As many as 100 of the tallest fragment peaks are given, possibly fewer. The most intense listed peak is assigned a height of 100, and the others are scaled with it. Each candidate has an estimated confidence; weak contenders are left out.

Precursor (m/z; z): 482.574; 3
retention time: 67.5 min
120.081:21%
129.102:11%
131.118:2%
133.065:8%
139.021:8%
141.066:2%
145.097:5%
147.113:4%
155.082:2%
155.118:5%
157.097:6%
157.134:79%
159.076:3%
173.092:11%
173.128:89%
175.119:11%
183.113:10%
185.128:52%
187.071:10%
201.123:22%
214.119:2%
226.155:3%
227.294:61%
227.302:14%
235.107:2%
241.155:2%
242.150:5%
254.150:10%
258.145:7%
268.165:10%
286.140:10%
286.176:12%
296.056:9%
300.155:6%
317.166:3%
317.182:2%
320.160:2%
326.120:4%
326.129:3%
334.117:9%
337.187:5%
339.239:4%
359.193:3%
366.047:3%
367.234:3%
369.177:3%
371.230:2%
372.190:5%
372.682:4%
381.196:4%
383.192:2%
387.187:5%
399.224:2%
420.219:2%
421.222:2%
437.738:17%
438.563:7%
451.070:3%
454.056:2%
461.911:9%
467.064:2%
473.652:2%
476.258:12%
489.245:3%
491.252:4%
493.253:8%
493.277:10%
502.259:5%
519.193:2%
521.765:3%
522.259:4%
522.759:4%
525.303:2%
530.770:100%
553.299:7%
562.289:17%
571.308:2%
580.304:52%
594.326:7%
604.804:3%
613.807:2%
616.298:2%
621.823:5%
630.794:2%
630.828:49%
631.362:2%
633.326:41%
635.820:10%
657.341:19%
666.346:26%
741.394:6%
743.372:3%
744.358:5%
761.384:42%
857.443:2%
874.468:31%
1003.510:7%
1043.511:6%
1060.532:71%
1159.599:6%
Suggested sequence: AGVNFSEFTGVW(+3.99)K 40%
Precursor neutral mass: 1444.700 Da
Interpreted peaks: 120.08 [F immonium]; 129.10 [y1-H2O+]; 147.11 [y1+]; 320.16 [y2-NH3+]; 337.19 [y2+]; 489.25 [b5+]; 493.28 [y4+]; 594.33 [y5+]; 741.39 [y6+]

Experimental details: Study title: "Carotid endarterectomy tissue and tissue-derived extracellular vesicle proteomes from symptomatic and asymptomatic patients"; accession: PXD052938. The specimen is from Homo sapiens. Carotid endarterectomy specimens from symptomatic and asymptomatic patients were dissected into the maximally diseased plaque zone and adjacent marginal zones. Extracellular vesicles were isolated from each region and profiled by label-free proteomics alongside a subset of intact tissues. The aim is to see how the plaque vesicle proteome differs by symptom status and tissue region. Proteins were proteolysed with trypsin. Note that the data were acquired on Orbitrap Exploris 480 with HCD fragmentation.